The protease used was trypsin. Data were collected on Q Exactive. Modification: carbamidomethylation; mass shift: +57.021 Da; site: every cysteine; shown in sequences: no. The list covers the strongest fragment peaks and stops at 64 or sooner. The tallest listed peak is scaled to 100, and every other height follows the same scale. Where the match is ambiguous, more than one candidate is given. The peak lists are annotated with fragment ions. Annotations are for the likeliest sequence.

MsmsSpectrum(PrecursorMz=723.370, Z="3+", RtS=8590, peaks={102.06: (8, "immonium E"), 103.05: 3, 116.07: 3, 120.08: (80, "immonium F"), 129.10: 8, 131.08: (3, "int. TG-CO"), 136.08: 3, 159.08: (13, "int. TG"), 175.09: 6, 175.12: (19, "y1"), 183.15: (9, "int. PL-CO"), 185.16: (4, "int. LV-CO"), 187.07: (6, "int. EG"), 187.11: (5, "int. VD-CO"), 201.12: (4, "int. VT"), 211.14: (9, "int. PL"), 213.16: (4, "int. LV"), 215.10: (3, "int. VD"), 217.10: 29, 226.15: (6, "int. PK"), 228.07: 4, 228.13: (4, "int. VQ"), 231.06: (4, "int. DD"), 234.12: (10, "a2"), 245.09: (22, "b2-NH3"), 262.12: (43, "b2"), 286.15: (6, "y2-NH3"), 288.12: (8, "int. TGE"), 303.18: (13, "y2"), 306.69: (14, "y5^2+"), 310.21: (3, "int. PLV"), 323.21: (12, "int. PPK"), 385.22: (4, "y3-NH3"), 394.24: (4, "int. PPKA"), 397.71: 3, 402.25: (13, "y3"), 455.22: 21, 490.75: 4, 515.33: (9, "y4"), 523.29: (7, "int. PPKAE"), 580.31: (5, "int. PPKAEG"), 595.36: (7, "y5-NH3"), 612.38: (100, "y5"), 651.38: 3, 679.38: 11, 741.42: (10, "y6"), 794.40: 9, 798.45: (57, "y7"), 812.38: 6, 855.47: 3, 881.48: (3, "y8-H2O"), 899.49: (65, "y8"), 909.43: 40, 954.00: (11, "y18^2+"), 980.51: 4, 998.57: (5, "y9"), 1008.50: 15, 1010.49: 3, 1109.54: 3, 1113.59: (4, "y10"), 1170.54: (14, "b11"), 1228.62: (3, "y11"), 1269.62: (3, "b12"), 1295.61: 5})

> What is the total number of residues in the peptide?
Residue count: 20.

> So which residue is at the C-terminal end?
That is arginine (R).

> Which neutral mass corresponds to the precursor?
2167.088 Da, found by subtracting 1.00728 from the m/z and multiplying the difference by 3.

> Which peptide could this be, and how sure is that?
1) FNPPKAEGVDDVTGEPLVQR (near certain)

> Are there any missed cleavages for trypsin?
1 missed: after K5.